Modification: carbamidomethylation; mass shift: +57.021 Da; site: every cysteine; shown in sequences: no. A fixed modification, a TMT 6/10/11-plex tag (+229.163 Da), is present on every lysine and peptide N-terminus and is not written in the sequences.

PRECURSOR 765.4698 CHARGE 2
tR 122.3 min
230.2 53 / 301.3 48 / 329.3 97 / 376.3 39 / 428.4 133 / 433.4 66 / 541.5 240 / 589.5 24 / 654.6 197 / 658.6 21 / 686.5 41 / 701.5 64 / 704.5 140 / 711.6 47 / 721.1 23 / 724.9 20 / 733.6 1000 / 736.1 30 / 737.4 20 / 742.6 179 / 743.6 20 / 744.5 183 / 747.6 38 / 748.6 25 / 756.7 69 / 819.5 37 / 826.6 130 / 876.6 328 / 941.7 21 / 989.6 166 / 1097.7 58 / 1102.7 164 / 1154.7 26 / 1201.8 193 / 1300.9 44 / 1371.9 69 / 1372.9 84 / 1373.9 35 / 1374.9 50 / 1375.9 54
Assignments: 376.3 (y1 +K), 433.4 (y2 +G), 589.5 (y4 +GV), 704.5 (y5 +S[+27.9949]), 819.5 (y6 +D), 876.6 (y7 +G), 989.6 (y8 +I), 1102.7 (y9 +L), 1201.8 (y10 +V), 329.3 (b1 +V), 428.4 (b2 +V), 541.5 (b3 +L), 654.6 (b4 +I), 711.6 (b5 +G), 826.6 (b6 +D), 941.7 (b7 +S[+27.9949]), 1097.7 (b9 +GV), 1154.7 (b10 +G), 686.5 (y5-H2O), 301.3 (a1), 756.7 (parent-H2O^2)
Hits:
- VVLIGDS[+27.9949]GVGK (good)
Precursor mass error: +1.3 ppm; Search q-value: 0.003; Order not fixed by the main ion series: G8-V9

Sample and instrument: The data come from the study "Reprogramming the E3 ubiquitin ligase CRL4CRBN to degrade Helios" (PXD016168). Sample origin: Homo sapiens. Sample details: run type: fraction series; strain: Jurkat; material: cells; health: T-cell acute lymphoblastic leukemia cell line; time: 4 hours; tmt channels: vehicle (DMSO) x3, ALV1 1 µM, ALV2 1 µM; fraction: 18. Digestion of the proteins employed trypsin. The peptide ions were fragmented by CID; the mass spectrometer was Orbitrap Fusion Lumos. Fragments were measured at unit resolution, so match them within 0.5 m/z.